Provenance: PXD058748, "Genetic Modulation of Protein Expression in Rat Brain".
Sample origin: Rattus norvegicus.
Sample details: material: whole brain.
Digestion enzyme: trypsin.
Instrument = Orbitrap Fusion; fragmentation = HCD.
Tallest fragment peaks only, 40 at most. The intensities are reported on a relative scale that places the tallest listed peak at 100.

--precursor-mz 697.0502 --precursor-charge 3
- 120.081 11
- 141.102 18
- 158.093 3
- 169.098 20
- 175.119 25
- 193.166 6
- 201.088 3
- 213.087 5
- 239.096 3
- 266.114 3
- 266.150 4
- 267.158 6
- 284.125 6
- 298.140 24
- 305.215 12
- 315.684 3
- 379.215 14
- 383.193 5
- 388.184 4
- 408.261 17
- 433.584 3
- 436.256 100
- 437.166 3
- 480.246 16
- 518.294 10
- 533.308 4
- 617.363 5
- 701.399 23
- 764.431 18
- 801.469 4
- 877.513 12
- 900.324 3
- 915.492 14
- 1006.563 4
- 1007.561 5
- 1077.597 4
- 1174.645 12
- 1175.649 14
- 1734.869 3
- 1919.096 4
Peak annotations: 120.081 [imm(F)], 141.102 [internal PA-CO], 158.093 [y1-NH3], 169.098 [internal PA], 175.119 [y1], 201.088 [internal AE], 213.087 [internal DP], 266.150 [internal PPA], 284.125 [internal DPA], 298.140 [internal PAE], 305.215 [intact tag], 383.193 [internal PAVD], 388.184 [y3-NH3], 408.261 [a1], 436.256 [b1], 480.246 [internal PPAVD], 518.294 [y4], 533.308 [b2], 617.363 [y5], 701.399 [b4], 764.431 [y6], 877.513 [y7], 915.492 [b6], 1006.563 [y8], 1007.561 [y8 isotope], 1077.597 [y9], 1174.645 [y10], 1175.649 [y10 isotope]
Top candidate: [TMTpro]-MPPAVDPAELFVLTER
Conf.: 99%
Mods: a TMTpro tag on the N-terminus; Elemental formula: C89[13C]7H154N20[15N]2O27S; Calculated monoisotopic mass: 2088.1250 Da; Mass error: +1.8 ppm; Cleavages seen: 11 of 15; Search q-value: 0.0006; Measured neutral mass: 2088.129 Da